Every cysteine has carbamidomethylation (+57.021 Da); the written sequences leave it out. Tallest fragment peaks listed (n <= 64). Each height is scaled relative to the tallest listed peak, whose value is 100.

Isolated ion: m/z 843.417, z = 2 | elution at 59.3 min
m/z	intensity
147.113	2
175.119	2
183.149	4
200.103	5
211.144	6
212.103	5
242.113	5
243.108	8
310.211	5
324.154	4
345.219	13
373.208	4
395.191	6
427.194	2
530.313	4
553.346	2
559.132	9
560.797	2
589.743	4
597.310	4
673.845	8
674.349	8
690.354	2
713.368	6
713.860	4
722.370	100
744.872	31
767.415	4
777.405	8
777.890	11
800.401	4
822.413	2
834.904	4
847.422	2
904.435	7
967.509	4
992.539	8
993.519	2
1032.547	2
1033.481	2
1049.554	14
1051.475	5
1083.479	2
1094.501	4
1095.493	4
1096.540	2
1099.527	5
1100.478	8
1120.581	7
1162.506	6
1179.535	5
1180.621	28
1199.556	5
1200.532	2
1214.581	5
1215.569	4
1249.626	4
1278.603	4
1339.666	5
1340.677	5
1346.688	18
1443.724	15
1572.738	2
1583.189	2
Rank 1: [Carbamyl]-AQPPEAGPQGLHDLGR (confidence 90%)
Monoisotopic mass: 1684.8281 Da
Intensity explained: 54%
Source protein: Extended synaptotagmin-2 (ESYT2, A0FGR8)
Residues: 720-735
Protein's organism: Homo sapiens
Measured neutral mass: 1684.819 Da
Order not fixed by the main ion series: A1-Q2, P8-Q9, G10-L11, H12-D13, L14-G15
Matched peaks: 175.119 y1, 243.108 b2, 324.154 int(PPE), 345.219 y3, 395.191 int(PPEA), 560.797 y11^2, 597.310 y5, 673.845 y13^2, 674.349 y13^2+i, 713.368 y14-H2O^2, 713.860 y14-NH3^2, 722.370 y14^2, 767.415 y7, 777.405 y15-H2O^2, 777.890 y15-NH3^2, 834.904 precursor-NH3^2, 992.539 y9, 1049.554 y10, 1120.581 y11, 1249.626 y12, 1346.688 y13, 1443.724 y14

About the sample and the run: The biological source of the sample is Homo sapiens. Enzymatic digestion was performed using trypsin. The peptide ions were fragmented by HCD.